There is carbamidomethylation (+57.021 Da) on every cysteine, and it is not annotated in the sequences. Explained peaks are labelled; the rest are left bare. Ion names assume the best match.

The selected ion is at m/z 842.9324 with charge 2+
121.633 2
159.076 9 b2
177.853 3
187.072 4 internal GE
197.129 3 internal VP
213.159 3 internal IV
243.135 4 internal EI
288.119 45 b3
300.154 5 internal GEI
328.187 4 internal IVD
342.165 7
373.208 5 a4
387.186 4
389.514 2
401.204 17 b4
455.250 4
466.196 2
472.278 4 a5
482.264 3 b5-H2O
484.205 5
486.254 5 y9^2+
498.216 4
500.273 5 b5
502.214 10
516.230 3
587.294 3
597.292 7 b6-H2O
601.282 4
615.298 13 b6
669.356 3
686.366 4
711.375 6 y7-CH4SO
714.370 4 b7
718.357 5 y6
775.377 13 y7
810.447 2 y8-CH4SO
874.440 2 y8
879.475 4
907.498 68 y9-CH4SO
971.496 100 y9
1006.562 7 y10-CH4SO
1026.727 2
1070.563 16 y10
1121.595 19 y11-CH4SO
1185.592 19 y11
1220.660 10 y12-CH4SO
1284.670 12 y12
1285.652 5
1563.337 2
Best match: TGEIVDVPVGPEM[Oxidation]LGR
Confidence: 0.99
Chemical formula: C72H121N19O25S | Theoretical neutral mass: 1683.8502 Da | Matched intensity: 85% | Bond coverage: 9 of 15

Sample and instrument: Sample from Aspergillus brasiliensis CBS 101740. The sample: strain: CBS 101740; material: conidia; treatment: untreated control; dose: 0 J/cm2. The digesting enzyme was trypsin. Analysis was carried out on Q Exactive HF.